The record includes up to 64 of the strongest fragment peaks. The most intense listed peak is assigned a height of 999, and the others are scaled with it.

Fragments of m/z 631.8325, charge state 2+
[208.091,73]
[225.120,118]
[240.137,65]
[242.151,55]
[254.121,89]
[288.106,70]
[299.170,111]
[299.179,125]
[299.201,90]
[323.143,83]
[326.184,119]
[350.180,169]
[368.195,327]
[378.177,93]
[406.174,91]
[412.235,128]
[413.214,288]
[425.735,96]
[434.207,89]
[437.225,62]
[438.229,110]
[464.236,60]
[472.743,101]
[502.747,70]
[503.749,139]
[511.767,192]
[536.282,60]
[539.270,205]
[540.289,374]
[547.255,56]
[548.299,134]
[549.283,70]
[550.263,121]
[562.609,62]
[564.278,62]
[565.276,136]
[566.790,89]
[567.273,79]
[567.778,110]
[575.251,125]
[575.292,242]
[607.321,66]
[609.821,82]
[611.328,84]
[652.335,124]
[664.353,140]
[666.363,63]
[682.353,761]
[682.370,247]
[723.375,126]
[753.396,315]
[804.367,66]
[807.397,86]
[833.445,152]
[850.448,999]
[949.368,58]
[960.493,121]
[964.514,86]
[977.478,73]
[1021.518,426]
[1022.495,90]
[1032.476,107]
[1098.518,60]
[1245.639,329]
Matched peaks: y10 (850.45); y12 (1021.52); y6 (540.29); y9 (753.40); b4 (413.21); y8 (682.37); y13^2+ (575.29); y4 (412.24); b8 (723.38); b7 (652.34); b13-NH3^2+ (550.26); b2-NH3 (225.12); b3 (299.17); y10^2+ (425.74); y11 (964.51); y7 (611.33); y12-NH3^2+ (502.75); int PAA (240.14); b6-NH3 (564.28); b2 (242.15)
Putative IDs:
#1 LQGNPAAAAGHGAK, confident
PTMs: none
Molecular formula: C53H87N19O17
Mass error: -1.8 ppm
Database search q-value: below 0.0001
Source protein: Spermidine/putrescine transport system permease protein potC (CCNA_03236, A0A0H3CED6)
Residues: 275-288
Taxon: Caulobacter vibrioides
Precursor neutral mass: 1261.650 Da
Residues the ladder does not order: A9-G10, H11-K14

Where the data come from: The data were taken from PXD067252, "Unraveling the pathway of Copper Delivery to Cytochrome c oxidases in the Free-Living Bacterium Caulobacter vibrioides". Material from Caulobacter vibrioides NA1000 was analysed. The sample: strain: NA1000; material: whole cells. Protein cleavage by trypsin. What were the spectra measured on? timsTOF Pro.